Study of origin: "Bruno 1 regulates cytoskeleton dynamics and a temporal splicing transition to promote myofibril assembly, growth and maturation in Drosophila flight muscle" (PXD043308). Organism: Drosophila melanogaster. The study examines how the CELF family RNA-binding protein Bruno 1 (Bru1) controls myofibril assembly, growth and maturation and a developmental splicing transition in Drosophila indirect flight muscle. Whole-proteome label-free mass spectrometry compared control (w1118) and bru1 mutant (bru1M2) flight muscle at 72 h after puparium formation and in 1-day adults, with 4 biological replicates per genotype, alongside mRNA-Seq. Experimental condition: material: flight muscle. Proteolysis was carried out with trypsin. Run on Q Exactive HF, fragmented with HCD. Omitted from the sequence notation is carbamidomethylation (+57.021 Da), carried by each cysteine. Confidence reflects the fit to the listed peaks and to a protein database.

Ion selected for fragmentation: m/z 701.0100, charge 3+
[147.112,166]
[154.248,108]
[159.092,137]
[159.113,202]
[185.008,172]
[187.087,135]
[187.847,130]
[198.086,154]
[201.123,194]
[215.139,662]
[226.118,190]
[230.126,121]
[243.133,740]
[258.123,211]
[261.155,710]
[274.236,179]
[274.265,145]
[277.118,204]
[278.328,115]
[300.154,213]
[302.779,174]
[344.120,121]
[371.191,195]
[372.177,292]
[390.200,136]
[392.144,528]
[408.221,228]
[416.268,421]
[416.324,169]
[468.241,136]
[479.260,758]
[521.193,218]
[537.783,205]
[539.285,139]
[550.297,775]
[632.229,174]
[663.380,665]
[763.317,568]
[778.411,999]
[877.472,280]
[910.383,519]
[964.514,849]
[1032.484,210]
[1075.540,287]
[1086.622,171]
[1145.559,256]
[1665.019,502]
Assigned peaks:
ion	m/z
y1	147.11
y2	261.16
y3	408.22
y4	479.26
y5	550.30
y6	663.38
y7	778.41
y8	877.47
y9	964.51
b2	243.13
b3	372.18
b6	763.32
b7	910.38
y10-NH3	1075.54
y10-H2O²⁺	537.78
a2	215.14
internal EF	277.12
internal DIA	300.15
internal DIAA	371.19
internal FED	392.14
Peptide call: IEEFEDFVQSVDIAAFNK
Chance of being right: 0.99
Close rivals: none in contention
Mods: none | Molecular formula: C96H141N21O32 | Monoisotopic mass: 2100.0052 Da | Precursor error: +1.4 ppm | Matched intensity: 66% | Bond coverage: 13 of 17 | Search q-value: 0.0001 | From protein: Probable elongation factor 1-beta (eEF1beta, O96827) | Residues: 204-221 | Taxon: Drosophila melanogaster | Measured neutral mass: 2100.008 Da | Residues whose order the peaks leave open: I1-E2, F4-D6, V8-Q9